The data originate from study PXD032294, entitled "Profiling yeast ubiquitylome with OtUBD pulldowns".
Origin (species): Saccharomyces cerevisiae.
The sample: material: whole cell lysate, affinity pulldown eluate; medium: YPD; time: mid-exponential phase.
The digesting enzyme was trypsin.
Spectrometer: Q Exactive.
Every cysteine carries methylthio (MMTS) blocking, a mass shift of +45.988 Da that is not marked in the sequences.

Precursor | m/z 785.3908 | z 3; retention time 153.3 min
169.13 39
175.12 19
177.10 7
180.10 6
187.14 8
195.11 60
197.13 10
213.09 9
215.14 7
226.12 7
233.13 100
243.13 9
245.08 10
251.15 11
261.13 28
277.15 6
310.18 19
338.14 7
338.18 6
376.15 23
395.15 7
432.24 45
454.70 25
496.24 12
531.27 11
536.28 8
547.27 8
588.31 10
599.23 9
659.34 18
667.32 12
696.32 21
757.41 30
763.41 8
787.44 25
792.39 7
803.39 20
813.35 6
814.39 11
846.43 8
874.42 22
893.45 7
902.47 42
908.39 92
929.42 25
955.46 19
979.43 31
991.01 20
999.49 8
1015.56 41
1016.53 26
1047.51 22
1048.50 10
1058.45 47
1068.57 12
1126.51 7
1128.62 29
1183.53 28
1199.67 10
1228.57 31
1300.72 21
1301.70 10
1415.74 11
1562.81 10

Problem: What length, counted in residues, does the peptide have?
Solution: It contains 21 residues.

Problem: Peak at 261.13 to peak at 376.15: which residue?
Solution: The peaks are 115.02 apart, matching aspartate (D) with residue mass 115.03.

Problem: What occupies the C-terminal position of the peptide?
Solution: Arginine, symbol R.

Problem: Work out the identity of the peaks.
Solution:
y1 +R	175.12
y5	588.31
y6 +A	659.34
y7 +K	787.44
y8 +D	902.47
y9 +I	1015.56
y10 +L	1128.62
y11 +A	1199.67
y12 +T	1300.72
y13 +D	1415.74
y14 +F	1562.81
y15^2+ +E	846.43
y19^2+	1047.51
b2 +M[Oxidation]I	261.13
b3 +D	376.15
b2-CH4SO	197.13
a2	233.13

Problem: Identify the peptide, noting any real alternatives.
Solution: M[Oxidation]IDSSLEFDTALIDKAENLGR (confident)

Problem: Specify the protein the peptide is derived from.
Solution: Vacuole transporter chaperone complex subunit 5 (VTC5, P38966), residues 253 to 273.